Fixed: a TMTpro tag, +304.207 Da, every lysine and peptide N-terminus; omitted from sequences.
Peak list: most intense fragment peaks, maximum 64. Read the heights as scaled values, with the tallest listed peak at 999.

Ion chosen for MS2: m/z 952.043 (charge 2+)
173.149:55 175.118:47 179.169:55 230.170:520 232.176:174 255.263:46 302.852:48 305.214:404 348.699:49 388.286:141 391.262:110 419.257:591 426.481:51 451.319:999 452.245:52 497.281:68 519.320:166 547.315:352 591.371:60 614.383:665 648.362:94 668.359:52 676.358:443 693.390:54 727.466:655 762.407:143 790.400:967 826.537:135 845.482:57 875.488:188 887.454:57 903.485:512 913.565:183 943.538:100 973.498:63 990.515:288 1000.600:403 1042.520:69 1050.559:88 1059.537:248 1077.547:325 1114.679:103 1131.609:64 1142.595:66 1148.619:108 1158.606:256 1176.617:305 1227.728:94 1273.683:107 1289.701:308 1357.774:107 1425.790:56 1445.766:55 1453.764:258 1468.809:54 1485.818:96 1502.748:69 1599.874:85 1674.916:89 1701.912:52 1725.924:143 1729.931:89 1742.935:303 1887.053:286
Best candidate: NQENISSVLYK 50%; alternatively NQENLSSVLYK 50%
I/L variants: identical fragment masses.
Measured neutral mass: 1902.071 Da
Annotated peaks, assuming the first: 451.319 [y1] | 614.383 [y2] | 727.466 [y3] | 826.537 [y4] | 913.565 [y5] | 1000.600 [y6] | 1227.728 [y8] | 419.257 [b1] | 547.315 [b2] | 676.358 [b3] | 790.400 [b4] | 903.485 [b5] | 990.515 [b6] | 1077.547 [b7] | 1176.617 [b8] | 1289.701 [b9] | 973.498 [b6-NH3] | 1059.537 [b7-H2O] | 1158.606 [b8-H2O] | 391.262 [a1] | 519.320 [a2] | 648.362 [a3] | 762.407 [a4] | 875.488 [a5] | 1148.619 [a8] | 305.214 [whole tag]

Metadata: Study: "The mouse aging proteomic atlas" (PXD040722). Organism(s): Mus musculus. Sample conditions: strain: C57BL/6J; genotype: wild type; mixed in run: ages 6, 15, 24 and 30 months. Digestion protease: trypsin. MS/MS acquired on Orbitrap Fusion Lumos.